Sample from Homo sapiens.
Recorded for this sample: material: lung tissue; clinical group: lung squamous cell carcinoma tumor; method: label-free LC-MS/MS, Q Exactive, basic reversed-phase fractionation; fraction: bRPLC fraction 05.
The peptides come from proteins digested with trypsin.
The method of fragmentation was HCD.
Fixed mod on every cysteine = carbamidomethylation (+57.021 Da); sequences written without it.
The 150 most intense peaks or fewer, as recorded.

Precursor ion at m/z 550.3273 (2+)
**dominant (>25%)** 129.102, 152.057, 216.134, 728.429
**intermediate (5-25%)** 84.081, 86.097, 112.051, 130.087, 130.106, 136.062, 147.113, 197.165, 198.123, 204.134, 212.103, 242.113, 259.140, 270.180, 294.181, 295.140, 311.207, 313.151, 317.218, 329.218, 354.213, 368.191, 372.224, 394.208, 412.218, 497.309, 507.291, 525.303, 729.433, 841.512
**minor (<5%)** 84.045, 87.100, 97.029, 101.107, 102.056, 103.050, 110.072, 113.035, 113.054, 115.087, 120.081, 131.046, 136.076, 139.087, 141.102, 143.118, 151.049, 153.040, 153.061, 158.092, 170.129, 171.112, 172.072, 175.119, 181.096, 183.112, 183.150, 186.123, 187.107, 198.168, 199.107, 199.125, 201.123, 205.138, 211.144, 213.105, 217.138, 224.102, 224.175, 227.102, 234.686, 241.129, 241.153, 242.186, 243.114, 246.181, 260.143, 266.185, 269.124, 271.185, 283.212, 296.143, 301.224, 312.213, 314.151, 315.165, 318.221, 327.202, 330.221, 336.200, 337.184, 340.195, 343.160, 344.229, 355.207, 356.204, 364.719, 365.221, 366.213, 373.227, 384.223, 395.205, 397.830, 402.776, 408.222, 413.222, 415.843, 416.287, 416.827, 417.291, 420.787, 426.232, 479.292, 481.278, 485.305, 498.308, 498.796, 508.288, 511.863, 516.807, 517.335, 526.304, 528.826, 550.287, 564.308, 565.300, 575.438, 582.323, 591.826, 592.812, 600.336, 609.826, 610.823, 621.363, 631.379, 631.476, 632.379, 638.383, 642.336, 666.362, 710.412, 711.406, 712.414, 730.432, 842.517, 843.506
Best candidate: [Carbamyl]-SKLPNTVLGK (confidence 99%)
Error: +0.3 ppm
Explained intensity: 57%
Backbone bonds with an ion: 9 of 9
Species: Homo sapiens
Neutral mass: 1098.640 Da
Order not fixed by the main ion series: none
Peak assignments: imm. K-NH3 at 84.081; imm. L/I at 86.097; imm. L/I M+1 at 87.100; imm. K at 101.107; a1 at 103.050; y1-H2O at 129.102; y1-NH3 at 130.087; y1-H2O M+1 at 130.106; b1 at 131.046; y1 at 147.113; y2-H2O at 186.123; y2-NH3 at 187.107; y2 at 204.134; y2 M+1 at 205.138; b2-H2O at 241.129; b2-NH3 at 242.113; b2-NH3 M+1 at 243.114; b2 at 259.140; b2 M+1 at 260.143; internal VLG at 270.180; internal VLG M+1 at 271.185; internal PNT-H2O at 295.140; internal PNT-H2O M+1 at 296.143; internal PNT at 313.151; internal PNT M+1 at 314.151; internal NTV at 315.165; y3 at 317.218; y3 M+1 at 318.221; a3 at 344.229; b3-H2O at 354.213; y7-NH3++ at 356.204; y7++ at 364.719; y7++ M+1 at 365.221; b3 at 372.224; b3 M+1 at 373.227; internal PNTV at 412.218; internal PNTV M+1 at 413.222; y4 at 416.287; y4 M+1 at 417.291; internal LPNT at 426.232; y9++ at 485.305; y5 at 517.335; internal PNTVL at 525.303; internal PNTVL M+1 at 526.304; internal PNTVLG at 582.323; y6 at 631.379; y6 M+1 at 632.379; b6-H2O at 666.362; y7-NH3 at 711.406; y7-NH3 M+1 at 712.414; y7 at 728.429; y7 M+1 at 729.433; y7 M+2 at 730.432; y8 at 841.512; y8 M+1 at 842.517